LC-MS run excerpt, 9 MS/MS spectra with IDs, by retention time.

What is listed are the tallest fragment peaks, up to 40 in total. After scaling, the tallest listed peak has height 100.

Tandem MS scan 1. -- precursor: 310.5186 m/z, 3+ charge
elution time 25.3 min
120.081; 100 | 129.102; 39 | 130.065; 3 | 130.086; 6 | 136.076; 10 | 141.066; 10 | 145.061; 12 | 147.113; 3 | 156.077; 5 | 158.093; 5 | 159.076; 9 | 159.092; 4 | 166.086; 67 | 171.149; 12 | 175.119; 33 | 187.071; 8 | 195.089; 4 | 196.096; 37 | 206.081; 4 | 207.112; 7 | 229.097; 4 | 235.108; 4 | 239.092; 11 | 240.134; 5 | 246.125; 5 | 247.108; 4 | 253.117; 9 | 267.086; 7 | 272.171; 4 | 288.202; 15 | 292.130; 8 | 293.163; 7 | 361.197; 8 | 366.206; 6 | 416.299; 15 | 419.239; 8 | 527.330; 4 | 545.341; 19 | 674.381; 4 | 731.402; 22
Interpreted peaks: y1-NH3 158.093, a2 171.149, y1 175.119, y2 288.202, y6^2 366.206, y3 416.299, y4-H2O 527.330, y4 545.341, y5 674.381, y6 731.402
Assignment: VVGEEKLR - 0.99
Molecular formula: C40H72N12O13
Intensity explained: 24%
Residues whose order the peaks leave open: none

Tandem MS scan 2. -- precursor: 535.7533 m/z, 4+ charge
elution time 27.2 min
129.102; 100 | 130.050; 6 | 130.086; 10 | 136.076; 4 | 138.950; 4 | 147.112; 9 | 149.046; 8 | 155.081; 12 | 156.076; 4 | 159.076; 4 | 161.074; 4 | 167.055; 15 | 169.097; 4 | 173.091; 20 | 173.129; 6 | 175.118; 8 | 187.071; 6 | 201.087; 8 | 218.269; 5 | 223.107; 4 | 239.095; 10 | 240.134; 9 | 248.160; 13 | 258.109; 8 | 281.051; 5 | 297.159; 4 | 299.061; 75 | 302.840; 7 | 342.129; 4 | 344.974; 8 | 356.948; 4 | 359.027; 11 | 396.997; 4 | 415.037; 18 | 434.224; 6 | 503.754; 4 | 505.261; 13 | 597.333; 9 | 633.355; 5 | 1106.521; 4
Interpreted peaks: y1-H2O 129.102, y1-NH3 130.086, y1 147.112, a2 173.091, b2 201.087, y2 248.160, b3 258.109, y4 434.224, y5 505.261, y6 633.355, y11 1106.521
Assignment: AEGMKEEMKGEASEKAGETK - 0.90
Molecular formula: C86H146N24O35S2
Intensity explained: 42%
Residues whose order the peaks leave open: A1-E2, M4-K9, G10-E14, G17-E18

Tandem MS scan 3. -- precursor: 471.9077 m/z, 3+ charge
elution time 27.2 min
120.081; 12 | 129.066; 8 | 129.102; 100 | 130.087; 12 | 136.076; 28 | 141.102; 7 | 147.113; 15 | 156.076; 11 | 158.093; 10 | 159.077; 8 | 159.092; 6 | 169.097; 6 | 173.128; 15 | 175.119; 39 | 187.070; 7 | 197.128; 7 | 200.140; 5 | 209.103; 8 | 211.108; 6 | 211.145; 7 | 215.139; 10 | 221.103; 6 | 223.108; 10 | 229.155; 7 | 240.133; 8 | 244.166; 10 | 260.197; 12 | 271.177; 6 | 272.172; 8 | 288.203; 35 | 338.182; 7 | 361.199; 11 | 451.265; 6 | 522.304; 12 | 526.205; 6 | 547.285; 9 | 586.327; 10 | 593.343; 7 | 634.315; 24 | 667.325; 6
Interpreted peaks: y1-NH3 158.093, y1 175.119, b2 209.103, y2-NH3 271.177, y2 288.203, y5 547.285, y6 634.315
Assignment: HAKSGDAISSGDLR - 0.90
Molecular formula: C57H96N20O22
Intensity explained: 25%
Residues whose order the peaks leave open: H1-A2, K3-I8, S10-D12

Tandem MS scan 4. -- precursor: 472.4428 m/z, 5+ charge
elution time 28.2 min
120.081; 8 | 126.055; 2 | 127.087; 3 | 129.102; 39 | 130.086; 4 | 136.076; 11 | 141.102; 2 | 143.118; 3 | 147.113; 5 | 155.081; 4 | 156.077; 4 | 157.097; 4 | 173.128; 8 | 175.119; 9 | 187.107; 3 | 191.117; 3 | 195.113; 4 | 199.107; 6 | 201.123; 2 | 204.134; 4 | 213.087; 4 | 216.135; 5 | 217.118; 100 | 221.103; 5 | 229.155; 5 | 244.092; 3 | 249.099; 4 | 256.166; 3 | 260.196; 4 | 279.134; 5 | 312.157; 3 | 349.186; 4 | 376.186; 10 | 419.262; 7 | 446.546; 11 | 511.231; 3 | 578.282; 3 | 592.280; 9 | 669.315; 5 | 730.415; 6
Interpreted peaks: y1-H2O 129.102, y1-NH3 130.086, y1 147.113, y2-NH3 187.107, b4-NH3^2 199.107, y2 204.134, y4 419.262, b12^3 446.546, b10^2 592.280, b12^2 669.315, y7 730.415
Assignment: TSKPTRDMEHPGPPPPDVSKGK - 0.90
Molecular formula: C101H164N30O33S
Intensity explained: 30%
Residues whose order the peaks leave open: T1-H10, P11-G12, P16-V18, S19-K20

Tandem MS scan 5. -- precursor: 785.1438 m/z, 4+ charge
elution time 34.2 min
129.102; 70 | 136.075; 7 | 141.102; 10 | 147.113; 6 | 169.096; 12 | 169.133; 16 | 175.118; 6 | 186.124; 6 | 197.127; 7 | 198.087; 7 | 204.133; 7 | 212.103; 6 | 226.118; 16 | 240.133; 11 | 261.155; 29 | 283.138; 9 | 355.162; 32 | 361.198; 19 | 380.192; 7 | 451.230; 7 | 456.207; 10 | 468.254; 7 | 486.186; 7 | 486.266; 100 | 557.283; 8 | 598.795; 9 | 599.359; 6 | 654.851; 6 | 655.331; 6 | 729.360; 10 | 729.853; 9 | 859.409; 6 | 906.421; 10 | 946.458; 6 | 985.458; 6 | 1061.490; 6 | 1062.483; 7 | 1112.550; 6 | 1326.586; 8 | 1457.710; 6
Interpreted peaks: y1-H2O 129.102, internal-PA-CO 141.102, y1 147.113, internal-PA 169.096, internal-PV-CO 169.133, y2-H2O 186.124, internal-PV 197.127, b2-H2O 198.087, y2 204.133, internal-PN 212.103, internal-PQ 226.118, internal-PAA 240.133, y3 261.155, internal-PQG 283.138, internal-PAAD 355.162, b4-NH3 456.207, y5 486.266, b10-NH3^2 557.283, y6 599.359, b12-H2O^2 654.851, b12-NH3^2 655.331, y14^2 729.360, y18^2 906.421, y9 946.458, b9-NH3 985.458, y10 1061.490, b10-H2O 1112.550, y14 1457.710
Assignment: QSKEQAKSDKPVPAADPNGKDSMEIPQGGK - 0.90
Molecular formula: C131H217N39O48S
Intensity explained: 81%
Protein: Probable RNA-binding protein sce3 (ALT_3464, A0AAN4T9I1)
Residues whose order the peaks leave open: Q1-V12, P13-D16, P17-K20, S22-E24, P26-Q27

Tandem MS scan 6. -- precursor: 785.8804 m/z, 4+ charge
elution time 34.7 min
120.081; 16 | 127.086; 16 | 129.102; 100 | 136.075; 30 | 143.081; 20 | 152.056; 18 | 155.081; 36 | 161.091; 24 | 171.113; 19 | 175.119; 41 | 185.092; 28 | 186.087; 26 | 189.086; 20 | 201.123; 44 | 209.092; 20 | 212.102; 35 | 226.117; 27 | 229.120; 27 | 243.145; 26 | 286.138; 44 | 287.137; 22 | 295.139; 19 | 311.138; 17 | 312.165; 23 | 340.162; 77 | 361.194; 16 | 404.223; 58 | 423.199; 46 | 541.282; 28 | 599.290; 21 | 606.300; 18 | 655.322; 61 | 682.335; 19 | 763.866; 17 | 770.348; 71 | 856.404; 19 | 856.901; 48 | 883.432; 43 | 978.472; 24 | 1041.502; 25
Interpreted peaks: a2 161.091, y1 175.119, b2 189.086, internal-PGG 212.102, b3 286.138, internal-PGGQ 340.162, y4 404.223, y5 541.282, y6 655.322, y7 770.348, y8 883.432, y10 1041.502
Assignment: STPGGQTPSSQTSTRPGSGTLNGTIDNHGATR - 0.90
Molecular formula: C125H206N44O51
Intensity explained: 41%
Residues whose order the peaks leave open: S1-T2, G4-N22, G23-T24, G29-T31

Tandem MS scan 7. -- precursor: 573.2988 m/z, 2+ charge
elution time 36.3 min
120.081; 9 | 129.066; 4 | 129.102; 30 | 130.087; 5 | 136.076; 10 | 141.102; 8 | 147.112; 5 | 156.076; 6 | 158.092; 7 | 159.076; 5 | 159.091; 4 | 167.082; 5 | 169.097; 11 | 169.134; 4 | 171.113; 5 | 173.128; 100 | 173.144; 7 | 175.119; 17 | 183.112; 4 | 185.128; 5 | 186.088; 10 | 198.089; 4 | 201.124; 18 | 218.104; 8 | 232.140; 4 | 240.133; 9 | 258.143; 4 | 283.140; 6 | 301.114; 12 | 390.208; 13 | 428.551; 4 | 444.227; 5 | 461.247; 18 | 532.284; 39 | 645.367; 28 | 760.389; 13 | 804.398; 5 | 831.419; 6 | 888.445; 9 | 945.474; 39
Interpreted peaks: internal-GA 129.066, y1-NH3 158.092, internal-AS 159.076, internal-LG 171.113, a2 173.128, y1 175.119, b2-H2O 183.112, internal-LA 185.128, internal-GGA 186.088, b2 201.124, y2 232.140, b3-H2O 240.133, b3 258.143, internal-GGAD 301.114, y4 390.208, y5 461.247, y6 532.284, y7 645.367, y8 760.389, y10 888.445, y11 945.474
Assignment: SLGGADLAASAGR - 0.99
Molecular formula: C46H80N16O18
Intensity explained: 72%
Protein: UBX domain-containing protein 1 (ALT_6272, A0AAN4PRH5)
Residues whose order the peaks leave open: S1-L2, G4-A5, S10-A11

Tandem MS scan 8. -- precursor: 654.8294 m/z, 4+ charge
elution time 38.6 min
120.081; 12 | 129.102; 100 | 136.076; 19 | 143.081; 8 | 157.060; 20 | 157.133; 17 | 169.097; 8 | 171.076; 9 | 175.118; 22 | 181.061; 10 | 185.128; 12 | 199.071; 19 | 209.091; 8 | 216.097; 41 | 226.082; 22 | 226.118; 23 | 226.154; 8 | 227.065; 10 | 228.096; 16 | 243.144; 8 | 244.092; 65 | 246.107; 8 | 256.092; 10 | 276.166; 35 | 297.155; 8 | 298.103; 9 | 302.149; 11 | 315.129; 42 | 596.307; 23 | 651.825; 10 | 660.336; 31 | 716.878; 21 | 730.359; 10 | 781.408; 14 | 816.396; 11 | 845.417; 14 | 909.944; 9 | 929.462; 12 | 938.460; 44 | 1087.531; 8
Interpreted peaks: internal-AI-CO 157.133, y1 175.118, internal-AI 185.128, a2 216.097, b2-H2O 226.082, b2-NH3 227.065, internal-SGT-H2O 228.096, internal-NK 243.144, b2 244.092, internal-SGT 246.107, y2 276.166, b3-NH3 298.103, b3 315.129, y11^2 596.307, y12-NH3^2 651.825, y12^2 660.336, y13^2 716.878, y20^3 730.359, y7-NH3 816.396, y15^2 845.417, y16^2 909.944, y17^2 938.460
Assignment: NEAIANKGEQEIQSGTLSGQRETR - 0.99
Molecular formula: C105H178N36O42
Intensity explained: 61%
Residues whose order the peaks leave open: N1-E2, A5-K7, Q10-E11, S14-E22

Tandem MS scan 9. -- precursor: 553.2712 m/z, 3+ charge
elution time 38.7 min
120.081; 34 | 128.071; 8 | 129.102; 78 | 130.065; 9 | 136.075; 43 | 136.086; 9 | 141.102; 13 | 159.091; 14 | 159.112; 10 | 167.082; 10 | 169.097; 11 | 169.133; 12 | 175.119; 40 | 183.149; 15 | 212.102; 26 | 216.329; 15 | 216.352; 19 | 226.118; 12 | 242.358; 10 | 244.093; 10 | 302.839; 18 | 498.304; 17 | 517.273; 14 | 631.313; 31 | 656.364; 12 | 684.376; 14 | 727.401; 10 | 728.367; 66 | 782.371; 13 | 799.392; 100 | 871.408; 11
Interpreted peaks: y1 175.119, internal-PN 212.102, internal-NE 244.093, b4 498.304, y4 517.273, y5 631.313, b6 684.376, y6 728.367, b7-NH3 782.371, b7 799.392
Assignment: RIVEGEDMPNVNER - 0.99
Molecular formula: C67H112N22O25S
Intensity explained: 47%
Residues whose order the peaks leave open: R1-E4, G5-E6, V11-E13

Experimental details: Experimental condition: material: conidial surface peptides (trypsin shaving); medium: potato dextrose agar. Digestion protease: trypsin. The instrument was Q Exactive HF.